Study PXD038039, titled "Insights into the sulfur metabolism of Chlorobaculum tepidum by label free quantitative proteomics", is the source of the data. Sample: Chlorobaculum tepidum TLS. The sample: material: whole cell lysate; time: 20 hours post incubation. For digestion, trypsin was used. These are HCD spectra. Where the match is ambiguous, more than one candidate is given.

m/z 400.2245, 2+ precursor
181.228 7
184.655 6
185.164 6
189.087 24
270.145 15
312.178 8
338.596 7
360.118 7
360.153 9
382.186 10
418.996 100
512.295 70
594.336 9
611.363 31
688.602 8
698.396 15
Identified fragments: 189.087 = b2, 270.145 = b3-H2O, 312.178 = y2, 382.186 = y3-NH3, 512.295 = y4, 594.336 = y5-NH3, 611.363 = y5, 698.396 = y6
Possible identities:
  TSVISHR, confident, 99%
Calculated monoisotopic mass: 798.4348 Da; Mass error: -0.4 ppm; Explained intensity: 55%; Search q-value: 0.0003; Protein: Enolase 2 (eno2, Q8KG25); Order taken from the database: I4-S5, H6-R7